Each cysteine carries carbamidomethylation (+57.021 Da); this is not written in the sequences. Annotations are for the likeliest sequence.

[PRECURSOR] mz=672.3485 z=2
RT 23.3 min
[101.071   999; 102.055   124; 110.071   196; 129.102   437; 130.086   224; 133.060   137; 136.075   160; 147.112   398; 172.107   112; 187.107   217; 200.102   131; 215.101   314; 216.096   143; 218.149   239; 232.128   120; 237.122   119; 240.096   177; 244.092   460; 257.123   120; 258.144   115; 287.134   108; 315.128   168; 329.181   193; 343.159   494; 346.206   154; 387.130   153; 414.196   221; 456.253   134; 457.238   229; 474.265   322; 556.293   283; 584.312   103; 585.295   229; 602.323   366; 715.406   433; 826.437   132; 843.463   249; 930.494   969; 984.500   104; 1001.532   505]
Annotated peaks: y(1) (147.11) | y(2) (218.15) | y(3) (346.21) | y(4) (474.27) | y(5) (602.32) | y(6) (715.41) | y(7) (843.46) | y(8) (930.49) | y(9) (1001.53) | b(2) (215.10) | b(3) (343.16) | b(4) (414.20) | y(1)-H2O (129.10) | y(1)-NH3 (130.09) | y(3)-NH3 (329.18) | y(4)-H2O (456.25) | y(4)-NH3 (457.24) | y(5)-NH3 (585.30) | y(7)-NH3 (826.44) | y(9)-NH3 (984.50) | y(10)-H2O++ (556.29) | a(2) (187.11) | int. QA-CO (172.11) | int. QA (200.10) | int. SQ (216.10) | int. DQ (244.09) | int. QQ (257.12) | int. QAS (287.13) | int. DQA (315.13) | Imm-Q (101.07)
Putative IDs:
  VDQASQLQQQAK	99%
Modifications: none | Elemental formula: C55H94N18O21 | Calculated mass: 1342.6841 Da | Mass error: -1.2 ppm | Explained intensity: 87% | Bond coverage: 10 of 11 | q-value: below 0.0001 | From protein: Uveal autoantigen with coiled-coil domains and ankyrin repeats (UACA, A0A671TN14) | Position in protein: 1151-1162 | Taxon: Sparus aurata

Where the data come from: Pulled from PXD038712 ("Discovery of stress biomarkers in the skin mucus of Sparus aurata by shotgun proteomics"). Taxonomy: Sparus aurata. Conditions of this sample: material: skin mucus; treatment: hypoxia. The protease here was trypsin. Acquisition instrument: Q Exactive.